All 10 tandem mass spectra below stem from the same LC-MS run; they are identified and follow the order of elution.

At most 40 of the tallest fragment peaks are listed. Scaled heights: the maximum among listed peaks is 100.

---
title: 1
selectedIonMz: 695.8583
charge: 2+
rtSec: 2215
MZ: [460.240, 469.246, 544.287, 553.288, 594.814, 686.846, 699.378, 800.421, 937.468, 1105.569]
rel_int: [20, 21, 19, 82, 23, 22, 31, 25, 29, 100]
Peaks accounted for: 699.378 (y(6)+), 800.421 (y(7)+ +T), 937.468 (y(8)+ +H), 469.246 (y(8)++), 1105.569 (y(10)+ +PA), 553.288 (y(10)++), 544.287 (b(11)++), 460.240 (y(8)-H2O++), 594.814 (y(11)-H2O++), 686.846 (precursor-H2O++)
Possible sequences:
1. SPTPAHTGQLPER (90%)
Precursor error: +1.4 ppm | Explained intensity: 100% | Organism: Chlamydomonas reinhardtii

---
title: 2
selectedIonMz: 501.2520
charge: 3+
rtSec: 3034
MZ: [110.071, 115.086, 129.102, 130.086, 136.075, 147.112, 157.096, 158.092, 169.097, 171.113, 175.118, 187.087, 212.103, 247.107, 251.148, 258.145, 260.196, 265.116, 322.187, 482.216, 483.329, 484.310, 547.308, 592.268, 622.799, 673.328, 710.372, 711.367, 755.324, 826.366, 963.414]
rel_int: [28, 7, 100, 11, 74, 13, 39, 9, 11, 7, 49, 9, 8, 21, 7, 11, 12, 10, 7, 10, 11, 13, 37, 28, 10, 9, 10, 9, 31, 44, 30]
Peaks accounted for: 175.118 (y(1)+ +R), 592.268 (y(5)+), 755.324 (y(6)+ +Y), 826.366 (y(7)+ +A), 963.414 (y(8)+ +H), 482.216 (y(8)++), 622.799 (y(11)++ +PAI), 673.328 (y(12)++ +T), 157.096 (b(2)+ +GV), 258.145 (b(3)+ +T), 158.092 (y(1)-NH3+), 129.102 (a(2)+), 169.097 (int PA), 251.148 (int IH), 322.187 (int AIH), 110.071 (Imm-H), 136.075 (Imm-Y)
Possible sequences:
1. GVTPAIHAYSESNR (99%)
Precursor error: +1.4 ppm | Explained intensity: 74% | Organism: Chlamydomonas reinhardtii

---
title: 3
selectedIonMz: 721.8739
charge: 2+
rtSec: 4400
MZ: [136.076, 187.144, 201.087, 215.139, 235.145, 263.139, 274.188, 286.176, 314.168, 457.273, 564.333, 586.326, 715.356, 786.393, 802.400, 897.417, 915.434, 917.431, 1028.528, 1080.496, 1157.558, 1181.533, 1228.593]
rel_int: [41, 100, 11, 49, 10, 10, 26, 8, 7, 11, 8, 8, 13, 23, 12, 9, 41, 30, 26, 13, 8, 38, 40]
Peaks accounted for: 457.273 (y(5)+), 715.356 (y(7)+ +EE), 786.393 (y(8)+ +A), 915.434 (y(9)+ +E), 1028.528 (y(10)+ +I), 1157.558 (y(11)+ +E), 1228.593 (y(12)+ +A), 215.139 (b(2)+ +TL), 286.176 (b(3)+ +A), 897.417 (y(9)-H2O+), 187.144 (a(2)+), 201.087 (int AE), 314.168 (int LAE)
Possible sequences:
1. TLAEIEAEEGGPVK (99%)
Precursor error: +2.2 ppm | Explained intensity: 64% | Organism: Chlamydomonas reinhardtii

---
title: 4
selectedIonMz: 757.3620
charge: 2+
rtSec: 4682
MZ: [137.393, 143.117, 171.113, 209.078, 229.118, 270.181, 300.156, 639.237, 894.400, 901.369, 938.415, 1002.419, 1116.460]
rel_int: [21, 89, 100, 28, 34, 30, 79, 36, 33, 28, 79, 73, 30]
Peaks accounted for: 639.237 (y(5)+), 901.369 (y(7)+ +YV), 1002.419 (y(8)+ +T), 171.113 (b(2)+ +VA), 270.181 (b(3)+ +V), 938.415 (y(8)-CH4SO+), 143.117 (a(2)+), 229.118 (int VE), 300.156 (int AVE)
Possible sequences:
1. VAVEITYVDSDM[Oxidation]R (90%)
Precursor error: -2.4 ppm | Explained intensity: 83% | Organism: Chlamydomonas reinhardtii

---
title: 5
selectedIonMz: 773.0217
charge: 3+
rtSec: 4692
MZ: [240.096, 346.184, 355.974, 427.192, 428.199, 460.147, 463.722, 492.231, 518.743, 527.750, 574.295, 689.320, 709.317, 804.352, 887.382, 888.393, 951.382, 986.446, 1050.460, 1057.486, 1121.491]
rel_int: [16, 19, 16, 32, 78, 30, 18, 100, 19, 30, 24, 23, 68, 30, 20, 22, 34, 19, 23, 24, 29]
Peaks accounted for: 346.184 (y(4)+), 574.295 (y(6)+ +VE), 689.320 (y(7)+ +D), 804.352 (y(8)+ +D), 951.382 (y(9)+ +M[Oxidation]), 1050.460 (y(10)+ +V), 1121.491 (y(11)+ +A), 887.382 (y(9)-CH4SO+), 1057.486 (y(11)-CH4SO+), 986.446 (y(22)-H2O++), 240.096 (b(2)-NH3+), 709.317 (b(7)-H2O+)
Possible sequences:
1. QQAQEAAAGAGAAAAVM[Oxidation]DDVEGGGR (90%)
Precursor error: +1.4 ppm | Explained intensity: 49% | Organism: Chlamydomonas reinhardtii

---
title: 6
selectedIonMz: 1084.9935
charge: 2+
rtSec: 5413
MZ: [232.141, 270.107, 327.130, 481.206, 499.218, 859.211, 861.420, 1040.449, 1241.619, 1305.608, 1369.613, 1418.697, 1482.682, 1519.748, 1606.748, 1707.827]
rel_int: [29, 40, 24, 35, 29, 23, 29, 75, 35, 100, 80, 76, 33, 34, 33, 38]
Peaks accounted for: 232.141 (y(2)+ +GR), 1040.449 (y(9)+), 1369.613 (y(12)+ +TDL), 1482.682 (y(13)+ +L), 270.107 (b(3)+ +GPD), 327.130 (b(4)+ +G), 499.218 (b(6)+ +AT), 861.420 (y(8)-CH4SO+), 1305.608 (y(12)-CH4SO+), 1418.697 (y(13)-CH4SO+), 1519.748 (y(14)-CH4SO+), 1707.827 (y(16)-CH4SO+), 481.206 (b(6)-H2O+)
Possible sequences:
1. GPDGATSTLTDLDQVM[Oxidation]M[Oxidation]ATGR (90%)
Precursor error: -0.0 ppm | Explained intensity: 87% | Organism: Chlamydomonas reinhardtii

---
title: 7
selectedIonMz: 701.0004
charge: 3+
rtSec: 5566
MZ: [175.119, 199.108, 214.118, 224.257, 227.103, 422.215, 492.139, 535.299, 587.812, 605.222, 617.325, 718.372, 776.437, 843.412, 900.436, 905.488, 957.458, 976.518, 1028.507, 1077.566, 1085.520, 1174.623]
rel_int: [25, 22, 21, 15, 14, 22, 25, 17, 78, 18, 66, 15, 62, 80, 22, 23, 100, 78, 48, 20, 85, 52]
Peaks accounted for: 175.119 (y(1)+ +R), 617.325 (y(5)+), 843.412 (y(7)+ +PE), 422.215 (y(7)++), 900.436 (y(8)+ +G), 957.458 (y(9)+ +G), 1028.507 (y(10)+ +A), 1085.520 (y(11)+ +G), 492.139 (b(4)+), 605.222 (b(5)+ +I), 199.108 (int PE-CO), 214.118 (int VN), 227.103 (int PE)
Possible sequences:
1. DDNM[Oxidation]IVVNVGAGGPELEAER (90%)
Precursor error: +0.0 ppm | Explained intensity: 61% | Organism: Chlamydomonas reinhardtii

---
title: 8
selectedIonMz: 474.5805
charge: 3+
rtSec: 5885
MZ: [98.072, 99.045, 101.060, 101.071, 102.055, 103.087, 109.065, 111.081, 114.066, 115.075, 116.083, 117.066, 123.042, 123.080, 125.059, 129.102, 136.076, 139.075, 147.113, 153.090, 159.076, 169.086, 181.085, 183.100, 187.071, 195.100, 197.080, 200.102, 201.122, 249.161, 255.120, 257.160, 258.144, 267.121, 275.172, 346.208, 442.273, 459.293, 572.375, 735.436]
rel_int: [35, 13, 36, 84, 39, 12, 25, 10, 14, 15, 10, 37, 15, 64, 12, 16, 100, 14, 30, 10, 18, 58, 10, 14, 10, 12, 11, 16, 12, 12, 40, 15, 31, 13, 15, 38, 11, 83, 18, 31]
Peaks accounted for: 147.113 (y(1)+ +K), 275.172 (y(2)+ +Q), 346.208 (y(3)+ +A), 459.293 (y(4)+ +L), 572.375 (y(5)+ +L), 735.436 (y(6)+ +Y), 187.071 (b(2)+ +DA), 129.102 (y(1)-H2O+), 257.160 (y(2)-H2O+), 258.144 (y(2)-NH3+), 159.076 (a(2)+), 101.071 (Imm-Q), 102.055 (Imm-E), 136.076 (Imm-Y)
Possible sequences:
1. DAQSGVEYLLAQK (99%)
Precursor error: -0.1 ppm | Explained intensity: 50% | Organism: Chlamydomonas reinhardtii

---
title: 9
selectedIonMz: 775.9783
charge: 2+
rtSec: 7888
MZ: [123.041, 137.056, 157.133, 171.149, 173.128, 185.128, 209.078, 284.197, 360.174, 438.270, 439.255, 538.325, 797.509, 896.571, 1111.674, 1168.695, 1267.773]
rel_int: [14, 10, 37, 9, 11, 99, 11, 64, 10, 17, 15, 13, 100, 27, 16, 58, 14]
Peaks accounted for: 797.509 (y(7)+), 896.571 (y(8)+ +V), 1111.674 (y(11)+ +SGA), 1168.695 (y(12)+ +G), 1267.773 (y(13)+ +V), 185.128 (b(2)+ +AL), 284.197 (b(3)+ +V), 157.133 (a(2)+), 439.255 (int PIID), 538.325 (int PIIDV)
Possible sequences:
1. ALVVGSGAVPIIDVLK (90%)
Precursor error: -1.5 ppm | Explained intensity: 84% | Organism: Chlamydomonas reinhardtii

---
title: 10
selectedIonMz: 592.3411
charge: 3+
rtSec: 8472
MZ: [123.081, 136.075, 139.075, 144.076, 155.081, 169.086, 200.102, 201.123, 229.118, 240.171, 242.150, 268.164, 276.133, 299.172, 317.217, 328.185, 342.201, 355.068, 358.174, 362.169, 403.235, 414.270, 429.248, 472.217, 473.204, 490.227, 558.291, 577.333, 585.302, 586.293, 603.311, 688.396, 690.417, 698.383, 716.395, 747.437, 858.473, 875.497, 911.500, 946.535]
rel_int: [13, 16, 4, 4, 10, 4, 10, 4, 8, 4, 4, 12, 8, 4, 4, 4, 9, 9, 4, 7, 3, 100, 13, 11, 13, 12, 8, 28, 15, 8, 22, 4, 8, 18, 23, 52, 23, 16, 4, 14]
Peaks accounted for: 317.217 (y(3)+ +GIK), 414.270 (y(4)+ +P), 577.333 (y(5)+ +Y), 690.417 (y(6)+ +I), 747.437 (y(7)+ +G), 875.497 (y(8)+ +Q), 946.535 (y(9)+ +A), 276.133 (b(2)+ +QF), 490.227 (b(4)+ +VD), 603.311 (b(5)+ +I), 716.395 (b(6)+ +L), 858.473 (y(8)-NH3+), 358.174 (b(3)-NH3+), 472.217 (b(4)-H2O+), 473.204 (b(4)-NH3+), 585.302 (b(5)-H2O+), 698.383 (b(6)-H2O+), 688.396 (a(6)+), 155.081 (int PG), 200.102 (int AQ), 201.123 (int DI-CO), 229.118 (int DI), 268.164 (int PGI), 299.172 (int QGI), 328.185 (int VDI), 342.201 (int DIL), 362.169 (int FVD), 136.075 (Imm-Y)
Possible sequences:
1. QFVDILLAQGIYPGIK (99%)
Precursor error: -0.8 ppm | Explained intensity: 86% | Organism: Chlamydomonas reinhardtii

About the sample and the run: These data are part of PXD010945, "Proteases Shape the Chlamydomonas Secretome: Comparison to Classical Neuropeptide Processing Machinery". Sample organism: Chlamydomonas reinhardtii. Digest: trypsin. Instrument: Orbitrap Fusion.